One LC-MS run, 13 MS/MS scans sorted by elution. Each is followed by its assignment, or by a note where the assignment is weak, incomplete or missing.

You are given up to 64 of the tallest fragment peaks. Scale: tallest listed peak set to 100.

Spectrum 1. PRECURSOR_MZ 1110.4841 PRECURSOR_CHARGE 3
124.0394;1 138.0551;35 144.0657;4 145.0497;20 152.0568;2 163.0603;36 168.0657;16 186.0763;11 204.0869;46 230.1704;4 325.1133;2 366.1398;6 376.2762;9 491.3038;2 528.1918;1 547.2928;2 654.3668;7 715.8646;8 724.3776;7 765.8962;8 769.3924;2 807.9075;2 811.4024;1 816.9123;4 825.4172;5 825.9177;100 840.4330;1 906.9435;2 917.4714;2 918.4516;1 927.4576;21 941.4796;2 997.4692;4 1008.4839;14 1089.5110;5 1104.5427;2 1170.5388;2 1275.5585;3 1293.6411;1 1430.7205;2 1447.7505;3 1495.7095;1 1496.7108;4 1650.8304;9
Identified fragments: 376.2762 y1 +K(tmt) | 491.3038 y2 +D | 654.3668 y3 +Y | 769.3924 y4 +D | 840.4330 y5 +A | 941.4796 y6 +T | 1104.5427 y7 +Y | 138.0551 HexNAc fragment oxonium | 144.0657 HexNAc fragment oxonium | 168.0657 HexNAc-2H2O oxonium | 186.0763 HexNAc-H2O oxonium | 204.0869 HexNAc oxonium | 366.1398 HexHexNAc oxonium | 528.1918 Hex2HexNAc oxonium | 724.3776 Y0^2+ | 825.9177 Y1^2+ | 927.4576 Y2^2+ | 1008.4839 Y3^2+ | 1089.5110 Y4^2+ | 1170.5388 Y5^2+ | 1447.7505 Y0 | 1650.8304 Y1 | 230.1704 whole tag
Proposed peptides:
1) (tmt)-NYTADYDK(tmt) with an N-glycan of about 1882 Da, composition not settled: good

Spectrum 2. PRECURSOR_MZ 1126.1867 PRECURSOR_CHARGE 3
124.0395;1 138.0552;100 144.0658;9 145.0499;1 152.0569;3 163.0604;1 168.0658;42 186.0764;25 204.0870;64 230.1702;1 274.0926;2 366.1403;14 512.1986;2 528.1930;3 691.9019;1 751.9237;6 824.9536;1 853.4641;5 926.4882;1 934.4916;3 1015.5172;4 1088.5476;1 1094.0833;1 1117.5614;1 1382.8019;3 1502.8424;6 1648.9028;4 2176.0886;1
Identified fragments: no assignments
Proposed peptides: unidentified

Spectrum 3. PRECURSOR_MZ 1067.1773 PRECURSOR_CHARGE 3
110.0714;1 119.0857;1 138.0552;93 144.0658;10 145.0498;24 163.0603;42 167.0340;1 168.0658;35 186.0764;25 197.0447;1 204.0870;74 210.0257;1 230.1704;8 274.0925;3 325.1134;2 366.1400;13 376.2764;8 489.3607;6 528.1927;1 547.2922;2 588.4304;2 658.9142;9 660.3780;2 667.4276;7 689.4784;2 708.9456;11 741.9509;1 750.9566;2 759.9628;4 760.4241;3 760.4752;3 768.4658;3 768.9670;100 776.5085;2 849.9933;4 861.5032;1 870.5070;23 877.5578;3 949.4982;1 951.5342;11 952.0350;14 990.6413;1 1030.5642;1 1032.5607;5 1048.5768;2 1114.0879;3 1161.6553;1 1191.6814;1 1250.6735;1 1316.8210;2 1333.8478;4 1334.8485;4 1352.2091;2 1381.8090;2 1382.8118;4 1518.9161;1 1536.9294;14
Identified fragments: 376.2764 y1 +K(tmt) | 489.3607 y2 +L | 588.4304 y3 +V | 689.4784 y4 +T | 776.5085 y5 +S | 877.5578 y6 +T | 990.6413 y7 +L | 138.0552 HexNAc fragment oxonium | 144.0658 HexNAc fragment oxonium | 168.0658 HexNAc-2H2O oxonium | 186.0764 HexNAc-H2O oxonium | 204.0870 HexNAc oxonium | 366.1400 HexHexNAc oxonium | 528.1927 Hex2HexNAc oxonium | 667.4276 Y0^2+ | 768.9670 Y1^2+ | 870.5070 Y2^2+ | 951.5342 Y3^2+ | 1032.5607 Y4^2+ | 1333.8478 Y0 | 1536.9294 Y1 | 230.1704 whole tag | 952.0350 Y3^2+ iso1 | 1334.8485 Y0 iso1
Proposed peptides:
1) (tmt)-NLTSTVLK(tmt) plus an N-glycan near 1865 Da; its composition is open, taking the precursor as the M+1 isotope peak: good

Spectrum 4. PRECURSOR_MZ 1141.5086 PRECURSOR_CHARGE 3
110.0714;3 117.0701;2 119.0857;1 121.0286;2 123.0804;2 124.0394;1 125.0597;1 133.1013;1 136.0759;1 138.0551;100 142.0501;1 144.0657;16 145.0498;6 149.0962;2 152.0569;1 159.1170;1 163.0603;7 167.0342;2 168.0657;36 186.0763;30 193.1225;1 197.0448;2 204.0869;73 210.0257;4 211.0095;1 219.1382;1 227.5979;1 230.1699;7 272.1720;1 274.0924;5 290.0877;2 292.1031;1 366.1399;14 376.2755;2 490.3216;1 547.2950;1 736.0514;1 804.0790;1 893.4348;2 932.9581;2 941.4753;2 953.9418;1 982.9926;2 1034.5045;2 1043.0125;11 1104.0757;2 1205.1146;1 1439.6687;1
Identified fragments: 376.2755 y1 +K(tmt) | 490.3216 y2 +N | 893.4348 y5 +C(cam)NE | 1439.6687 y9 | 138.0551 HexNAc fragment oxonium | 144.0657 HexNAc fragment oxonium | 168.0657 HexNAc-2H2O oxonium | 186.0763 HexNAc-H2O oxonium | 204.0869 HexNAc oxonium | 366.1399 HexHexNAc oxonium | 941.4753 Y0^2+ | 1043.0125 Y1^2+ | 230.1699 whole tag
Proposed peptides:
1) (tmt)-NVSC(cam)LWC(cam)NENK(tmt) carrying about 1541 Da of N-glycan of unsettled composition: good

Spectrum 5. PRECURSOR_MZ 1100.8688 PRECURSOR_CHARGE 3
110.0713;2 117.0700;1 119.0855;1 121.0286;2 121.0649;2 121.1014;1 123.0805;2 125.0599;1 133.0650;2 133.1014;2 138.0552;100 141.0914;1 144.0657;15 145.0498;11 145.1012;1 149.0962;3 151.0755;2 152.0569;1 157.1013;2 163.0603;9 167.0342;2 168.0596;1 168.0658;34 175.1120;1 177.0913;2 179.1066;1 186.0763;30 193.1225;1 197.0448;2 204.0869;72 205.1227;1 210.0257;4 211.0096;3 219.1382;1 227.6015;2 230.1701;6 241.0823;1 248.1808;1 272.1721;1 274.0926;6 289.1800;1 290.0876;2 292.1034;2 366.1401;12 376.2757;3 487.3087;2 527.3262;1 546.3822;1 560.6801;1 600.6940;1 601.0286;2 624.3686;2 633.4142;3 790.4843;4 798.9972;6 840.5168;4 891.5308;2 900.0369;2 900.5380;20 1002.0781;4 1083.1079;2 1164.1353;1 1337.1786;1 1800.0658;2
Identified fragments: 376.2757 y1 +K(tmt) | 546.3822 y3 +GL | 633.4142 y4 +S | 487.3087 b3 +(tmt)-GVT | 624.3686 b4 +H | 138.0552 HexNAc fragment oxonium | 144.0657 HexNAc fragment oxonium | 168.0658 HexNAc-2H2O oxonium | 186.0763 HexNAc-H2O oxonium | 204.0869 HexNAc oxonium | 366.1401 HexHexNAc oxonium | 600.6940 Y1^3+ | 798.9972 Y0^2+ | 900.5380 Y1^2+ | 1002.0781 Y2^2+ | 1083.1079 Y3^2+ | 1164.1353 Y4^2+ | 1800.0658 Y1 | 110.0713 immonium H | 230.1701 whole tag | 601.0286 Y1^3+ iso1
Proposed peptides:
1) (tmt)-GVTHLNISGLK(tmt) with an N-glycan of about 1703 Da, composition not settled, taking the precursor as the M+1 isotope peak: good

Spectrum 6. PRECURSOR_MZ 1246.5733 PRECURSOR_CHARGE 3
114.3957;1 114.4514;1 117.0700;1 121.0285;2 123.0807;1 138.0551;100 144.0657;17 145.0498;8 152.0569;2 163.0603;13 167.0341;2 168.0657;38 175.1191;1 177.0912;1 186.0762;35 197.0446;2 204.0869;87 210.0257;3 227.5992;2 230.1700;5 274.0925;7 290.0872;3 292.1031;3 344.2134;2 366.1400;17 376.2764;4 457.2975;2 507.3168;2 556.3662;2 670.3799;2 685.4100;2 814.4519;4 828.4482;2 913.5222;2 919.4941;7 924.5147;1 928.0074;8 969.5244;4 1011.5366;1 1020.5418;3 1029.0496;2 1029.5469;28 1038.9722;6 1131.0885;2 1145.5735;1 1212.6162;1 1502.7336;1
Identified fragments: 376.2764 y1 +K(tmt) | 507.3168 y2 +M | 670.3799 y3 +Y | 828.4482 y5 +GT | 344.2134 b1 +(tmt)-N | 457.2975 b2 +L | 556.3662 b3 +V | 685.4100 b4 +E | 814.4519 b5 +E | 913.5222 b6 +V | 138.0551 HexNAc fragment oxonium | 144.0657 HexNAc fragment oxonium | 168.0657 HexNAc-2H2O oxonium | 186.0762 HexNAc-H2O oxonium | 204.0869 HexNAc oxonium | 274.0925 NeuAc-H2O oxonium | 292.1031 NeuAc oxonium | 366.1400 HexHexNAc oxonium | 928.0074 Y0^2+ | 1029.5469 Y1^2+ | 1131.0885 Y2^2+ | 230.1700 whole tag
Proposed peptides:
1) (tmt)-NLVEEVNGTYMK(tmt) carrying about 1882 Da of N-glycan of unsettled composition, taking the precursor as the M+1 isotope peak: good

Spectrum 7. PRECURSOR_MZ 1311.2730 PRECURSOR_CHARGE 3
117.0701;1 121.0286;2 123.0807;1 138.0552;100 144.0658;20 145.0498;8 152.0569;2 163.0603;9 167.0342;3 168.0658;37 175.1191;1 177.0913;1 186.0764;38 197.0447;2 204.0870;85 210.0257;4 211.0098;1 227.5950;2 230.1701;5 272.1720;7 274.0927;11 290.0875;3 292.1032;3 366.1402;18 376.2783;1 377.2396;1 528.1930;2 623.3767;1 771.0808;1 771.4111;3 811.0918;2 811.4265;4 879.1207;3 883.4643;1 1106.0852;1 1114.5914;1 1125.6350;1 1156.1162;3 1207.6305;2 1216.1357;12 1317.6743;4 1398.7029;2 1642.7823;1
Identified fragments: 175.1191 y1 +R | 272.1720 y2 +P | 377.2396 b1 +(tmt)-F | 623.3767 b3 +VF | 883.4643 b5 +ME | 138.0552 HexNAc fragment oxonium | 144.0658 HexNAc fragment oxonium | 168.0658 HexNAc-2H2O oxonium | 186.0764 HexNAc-H2O oxonium | 204.0870 HexNAc oxonium | 366.1402 HexHexNAc oxonium | 528.1930 Hex2HexNAc oxonium | 811.0918 Y1^3+ | 1114.5914 Y0^2+ | 1216.1357 Y1^2+ | 1317.6743 Y2^2+ | 1398.7029 Y3^2+ | 230.1701 whole tag | 811.4265 Y1^3+ iso1
Proposed peptides:
1) (tmt)-FVFMEEGSNK(tmt)TVEPR plus an N-glycan near 1703 Da; its composition is open, taking the precursor as the M+1 isotope peak: good

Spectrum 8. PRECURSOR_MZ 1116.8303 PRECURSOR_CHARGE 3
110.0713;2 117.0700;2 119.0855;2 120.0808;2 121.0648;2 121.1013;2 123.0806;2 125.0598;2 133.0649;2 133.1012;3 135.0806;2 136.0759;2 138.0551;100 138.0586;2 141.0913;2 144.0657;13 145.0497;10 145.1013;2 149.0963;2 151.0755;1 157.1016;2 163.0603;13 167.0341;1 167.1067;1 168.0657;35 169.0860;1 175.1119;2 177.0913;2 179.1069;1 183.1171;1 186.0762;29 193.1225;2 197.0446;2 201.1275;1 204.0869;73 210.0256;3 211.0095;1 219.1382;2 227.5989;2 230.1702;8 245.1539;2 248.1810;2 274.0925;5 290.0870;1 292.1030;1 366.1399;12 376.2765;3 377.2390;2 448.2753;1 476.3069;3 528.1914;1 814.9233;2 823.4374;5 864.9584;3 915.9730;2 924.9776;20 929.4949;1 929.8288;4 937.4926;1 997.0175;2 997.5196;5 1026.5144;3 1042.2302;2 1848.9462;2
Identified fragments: 376.2765 y1 +K(tmt) | 377.2390 b1 +(tmt)-F | 476.3069 b2 +V | 138.0551 HexNAc fragment oxonium | 144.0657 HexNAc fragment oxonium | 168.0657 HexNAc-2H2O oxonium | 186.0762 HexNAc-H2O oxonium | 204.0869 HexNAc oxonium | 366.1399 HexHexNAc oxonium | 528.1914 Hex2HexNAc oxonium | 823.4374 Y0^2+ | 924.9776 Y1^2+ | 1026.5144 Y2^2+ | 1848.9462 Y1 | 120.0808 immonium F | 230.1702 whole tag
Proposed peptides:
1) (tmt)-FVFMEEGSNK(tmt), glycosylated (about 1703 Da of glycan, composition uncertain): good

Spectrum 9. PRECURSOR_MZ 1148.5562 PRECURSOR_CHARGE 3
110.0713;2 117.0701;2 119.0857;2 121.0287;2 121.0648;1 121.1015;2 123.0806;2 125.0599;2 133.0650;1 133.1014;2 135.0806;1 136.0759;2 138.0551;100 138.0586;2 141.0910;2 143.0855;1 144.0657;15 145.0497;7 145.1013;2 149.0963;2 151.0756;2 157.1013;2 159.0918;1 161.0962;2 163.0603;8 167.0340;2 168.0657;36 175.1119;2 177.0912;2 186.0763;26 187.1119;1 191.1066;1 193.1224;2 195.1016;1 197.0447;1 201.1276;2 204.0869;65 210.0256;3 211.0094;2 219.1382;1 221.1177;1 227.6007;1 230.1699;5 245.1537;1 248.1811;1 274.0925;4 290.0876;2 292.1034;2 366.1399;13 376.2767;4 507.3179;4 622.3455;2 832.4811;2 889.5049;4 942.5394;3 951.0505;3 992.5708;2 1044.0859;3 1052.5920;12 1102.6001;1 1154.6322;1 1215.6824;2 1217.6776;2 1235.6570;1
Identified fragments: no assignments
Proposed peptides: unassigned

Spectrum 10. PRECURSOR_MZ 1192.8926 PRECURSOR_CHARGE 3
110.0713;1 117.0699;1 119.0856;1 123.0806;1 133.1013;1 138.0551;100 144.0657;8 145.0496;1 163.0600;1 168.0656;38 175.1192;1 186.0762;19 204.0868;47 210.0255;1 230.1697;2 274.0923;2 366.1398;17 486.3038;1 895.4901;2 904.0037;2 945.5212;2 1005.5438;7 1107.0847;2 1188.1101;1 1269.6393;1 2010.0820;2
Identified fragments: no assignments
Proposed peptides: none found

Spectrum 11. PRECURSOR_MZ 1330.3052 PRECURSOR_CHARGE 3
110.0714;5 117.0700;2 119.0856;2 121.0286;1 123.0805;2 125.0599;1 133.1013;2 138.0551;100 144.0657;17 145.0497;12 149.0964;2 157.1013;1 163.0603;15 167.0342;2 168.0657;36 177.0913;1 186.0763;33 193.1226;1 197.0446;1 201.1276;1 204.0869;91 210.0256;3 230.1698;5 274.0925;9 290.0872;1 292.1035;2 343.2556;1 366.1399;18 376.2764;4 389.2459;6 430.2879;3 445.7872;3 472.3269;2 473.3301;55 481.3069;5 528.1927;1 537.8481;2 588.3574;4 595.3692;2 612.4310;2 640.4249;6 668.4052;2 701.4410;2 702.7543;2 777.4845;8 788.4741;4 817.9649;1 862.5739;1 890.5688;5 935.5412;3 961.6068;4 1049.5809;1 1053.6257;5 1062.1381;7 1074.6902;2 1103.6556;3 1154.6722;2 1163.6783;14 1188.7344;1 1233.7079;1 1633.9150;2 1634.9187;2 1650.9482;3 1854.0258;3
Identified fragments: 376.2764 y1 +K(tmt) | 473.3301 y2 +P | 588.3574 y3 +D | 701.4410 y4 +L | 788.4741 y5 +S | 935.5412 y6 +F | 1049.5809 y7 +N | 1233.7079 y9 +AL | 343.2556 b1 +(tmt)-L | 430.2879 b2 +S | 640.4249 b4 +PI | 777.4845 b5 +H | 389.2459 b5^2+ | 890.5688 b6 +I | 445.7872 b6^2+ | 961.6068 b7 +A | 481.3069 b7^2+ | 1074.6902 b8 +L | 537.8481 b8^2+ | 1188.7344 b9 +N | 668.4052 b10^2+ +F | 1650.9482 b13 +SLD | 1633.9150 b13-NH3 | 612.4310 a4 | 862.5739 a6 | 138.0551 HexNAc fragment oxonium | 144.0657 HexNAc fragment oxonium | 168.0657 HexNAc-2H2O oxonium | 186.0763 HexNAc-H2O oxonium | 204.0869 HexNAc oxonium | 366.1399 HexHexNAc oxonium | 528.1927 Hex2HexNAc oxonium | 1062.1381 Y0^2+ | 1163.6783 Y1^2+ | 110.0714 immonium H | 230.1698 whole tag | 1634.9187 b13-NH3 iso1
Proposed peptides:
1) (tmt)-LSPIHIALNFSLDPK(tmt), glycosylated (about 1865 Da of glycan, composition uncertain), taking the precursor as the M+1 isotope peak: good

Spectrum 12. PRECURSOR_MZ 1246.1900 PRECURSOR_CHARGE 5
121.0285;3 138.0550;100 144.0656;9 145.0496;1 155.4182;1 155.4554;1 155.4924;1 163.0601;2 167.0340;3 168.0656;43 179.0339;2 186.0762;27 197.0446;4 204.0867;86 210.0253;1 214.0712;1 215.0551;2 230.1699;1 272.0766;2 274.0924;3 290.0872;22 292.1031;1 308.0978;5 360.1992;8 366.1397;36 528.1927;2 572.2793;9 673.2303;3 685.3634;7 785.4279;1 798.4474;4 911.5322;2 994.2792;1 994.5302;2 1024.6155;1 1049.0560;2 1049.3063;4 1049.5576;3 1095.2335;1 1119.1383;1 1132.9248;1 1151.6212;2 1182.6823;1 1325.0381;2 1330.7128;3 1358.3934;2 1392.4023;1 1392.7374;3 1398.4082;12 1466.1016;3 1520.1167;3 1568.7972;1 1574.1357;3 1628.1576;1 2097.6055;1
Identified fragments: 360.1992 y3 +QGR | 572.2793 y5 +PD | 685.3634 y6 +L | 798.4474 y7 +I | 911.5322 y8 +L | 1024.6155 y9 +L | 1182.6823 y11 +SA | 785.4279 b4 | 1151.6212 b15^2+ | 138.0550 HexNAc fragment oxonium | 144.0656 HexNAc fragment oxonium | 168.0656 HexNAc-2H2O oxonium | 186.0762 HexNAc-H2O oxonium | 204.0867 HexNAc oxonium | 290.0872 NeuGc-H2O oxonium | 308.0978 NeuGc oxonium | 366.1397 HexHexNAc oxonium | 528.1927 Hex2HexNAc oxonium | 1049.0560 Y1^4+ | 1330.7128 Y0^3+ | 1398.4082 Y1^3+ | 1466.1016 Y2^3+ | 1520.1167 Y3^3+ | 1574.1357 Y4^3+ | 1628.1576 Y5^3+ | 230.1699 whole tag | 1049.3063 Y1^4+ iso1 | 1049.5576 Y1^4+ iso2
Proposed peptides:
1) (tmt)-HFRDEELSC(cam)SVLELK(tmt)YTGNASALLILPDQGR with an N-glycan of about 2237 Da, composition not settled: good

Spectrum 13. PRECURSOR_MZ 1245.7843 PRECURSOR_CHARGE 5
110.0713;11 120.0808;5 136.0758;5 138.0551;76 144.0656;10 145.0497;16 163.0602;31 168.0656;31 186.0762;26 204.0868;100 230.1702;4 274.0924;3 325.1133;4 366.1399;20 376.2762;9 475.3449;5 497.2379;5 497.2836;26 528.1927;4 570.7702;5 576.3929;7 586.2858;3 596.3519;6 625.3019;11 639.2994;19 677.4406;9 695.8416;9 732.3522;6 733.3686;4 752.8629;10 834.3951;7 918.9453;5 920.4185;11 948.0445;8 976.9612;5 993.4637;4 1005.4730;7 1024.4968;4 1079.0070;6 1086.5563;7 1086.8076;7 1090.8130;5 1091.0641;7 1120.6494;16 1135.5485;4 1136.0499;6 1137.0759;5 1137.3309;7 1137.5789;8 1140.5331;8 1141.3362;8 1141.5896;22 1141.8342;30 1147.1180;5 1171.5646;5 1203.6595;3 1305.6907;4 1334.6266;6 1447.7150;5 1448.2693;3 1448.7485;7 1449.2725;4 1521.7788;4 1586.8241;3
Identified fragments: no assignments
Proposed peptides: no confident match

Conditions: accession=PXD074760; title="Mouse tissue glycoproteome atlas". Source organism: Mus musculus. This study builds a tissue-resolved N-glycoproteome and proteome atlas of adult male and female C57BL/6N mice across 19 tissues to find sex-linked glycosylation differences. For each tissue, digests from five male and five female mice plus a pooled reference were TMT11plex-labelled, then analysed as HILIC-enriched glycopeptide and unenriched peptide fractions. The digestion used trypsin. The mass spectrometer used was Orbitrap Exploris 240, with HCD as the fragmentation method.